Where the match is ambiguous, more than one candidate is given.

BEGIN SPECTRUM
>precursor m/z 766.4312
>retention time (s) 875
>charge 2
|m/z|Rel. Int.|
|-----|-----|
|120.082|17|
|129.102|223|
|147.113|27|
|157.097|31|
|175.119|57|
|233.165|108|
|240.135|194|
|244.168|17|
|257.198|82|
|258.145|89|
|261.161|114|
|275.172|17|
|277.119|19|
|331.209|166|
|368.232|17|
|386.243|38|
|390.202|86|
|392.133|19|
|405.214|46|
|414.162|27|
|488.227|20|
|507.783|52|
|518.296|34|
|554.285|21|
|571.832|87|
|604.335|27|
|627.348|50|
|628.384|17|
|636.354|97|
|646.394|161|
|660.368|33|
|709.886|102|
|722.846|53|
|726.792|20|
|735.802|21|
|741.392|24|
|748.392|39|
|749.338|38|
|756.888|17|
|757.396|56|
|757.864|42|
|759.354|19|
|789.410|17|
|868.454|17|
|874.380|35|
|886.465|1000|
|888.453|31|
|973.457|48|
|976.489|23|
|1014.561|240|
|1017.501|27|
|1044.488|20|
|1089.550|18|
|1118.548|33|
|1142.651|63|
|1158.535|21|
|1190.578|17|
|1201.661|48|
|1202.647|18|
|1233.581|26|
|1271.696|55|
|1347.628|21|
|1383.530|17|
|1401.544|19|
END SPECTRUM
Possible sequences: {"IFEKKPETLDGVR": "99%"}
Modifications: none; Molecular formula: C69H114N18O21; Theoretical neutral mass: 1530.8406 Da; Explained intensity: 78%; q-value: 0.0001; Protein match: Phosphoglucosamine mutase (glmM, Q6LYB4); Location: 386-398; Species: Methanococcus maripaludis; Measured neutral mass: 1530.848 Da; Order not fixed by the main ion series: T8-D10, G11-V12
Assigned peaks: 175.119 (y1 +R), 331.209 (y3 +GV), 660.368 (y6 +TLD), 789.410 (y7 +E), 886.465 (y8 +P), 1014.561 (y9 +K), 507.783 (y9 2+), 1142.651 (y10 +K), 571.832 (y10 2+), 1271.696 (y11 +E), 636.354 (y11 2+), 709.886 (y12 2+ +F), 261.161 (b2 +IF), 390.202 (b3 +E), 518.296 (b4 +K), 646.394 (b5 +K), 868.454 (y8-H2O), 627.348 (y11-H2O 2+), 628.384 (b5-H2O), 233.165 (a2), 129.102 (int GV-CO), 157.097 (int GV), 240.135 (int EK-H2O), 257.198 (int KK), 258.145 (int EK), 277.119 (int FE), 368.232 (int EKK-H2O), 386.243 (int EKK), 405.214 (int FEK), 120.082 (Imm-F)

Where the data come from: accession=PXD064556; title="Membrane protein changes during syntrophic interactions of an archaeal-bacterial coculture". Species in the dataset: Nitratidesulfovibrio vulgaris str. Hildenborough and Methanococcus maripaludis S2. Conditions of this sample: treatment: monoculture; material: whole cells; medium: CCMA medium, anaerobic, 37 °C; time: stationary phase. Protein cleavage by trypsin. MS/MS on Orbitrap Exploris 480, fragmentation by HCD.